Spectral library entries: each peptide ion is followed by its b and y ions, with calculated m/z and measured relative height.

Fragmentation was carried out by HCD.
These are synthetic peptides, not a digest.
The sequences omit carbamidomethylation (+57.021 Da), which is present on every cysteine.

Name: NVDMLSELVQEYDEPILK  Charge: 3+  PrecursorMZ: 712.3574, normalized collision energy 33
[147.113,21] <y1>
[214.119,35] <b2>
[260.197,31] <y2>
[329.146,38] <b3>
[373.281,2] <y3>
[439.237,4] <y7++>
[460.186,18] <b4>
[470.334,100] <y4>
[567.787,2] <y9++>
[573.270,19] <b5>
[599.376,35] <y5>
[660.302,7] <b6>
[714.403,43] <y6>
[789.345,21] <b7>
[877.467,70] <y7>
[902.429,17] <b8>
[1001.497,4] <b9>
[1006.509,63] <y8>
[1134.568,45] <y9>
[1233.636,21] <y10>
[1346.720,8] <y11>
[1475.763,2] <y12>
[1562.795,3] <y13>

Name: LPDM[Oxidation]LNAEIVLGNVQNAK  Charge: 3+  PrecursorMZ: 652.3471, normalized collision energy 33
[147.113,11] <y1>
[211.144,4] <b2>
[218.150,5] <y2>
[332.193,15] <y3>
[422.238,3] <y8++>
[460.251,18] <y4>
[473.206,12] <b4>
[559.320,8] <y5>
[586.291,7] <b5>
[673.363,16] <y6>
[700.333,11] <b6>
[730.384,100] <y7>
[771.371,19] <b7>
[843.468,51] <y8>
[900.413,75] <b8>
[942.537,17] <y9>
[1013.497,44] <b9>
[1055.621,2] <y10>
[1112.566,19] <b10>

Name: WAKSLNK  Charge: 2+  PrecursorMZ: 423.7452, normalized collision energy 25
[147.113,53] <y1>
[258.124,31] <b2>
[261.156,19] <y2>
[295.187,8] <y5++>
[330.706,3] <y6++>
[374.240,6] <y3>
[461.272,53] <y4>
[586.335,19] <b5>
[589.367,94] <y5>
[660.404,100] <y6>
[700.378,17] <b6>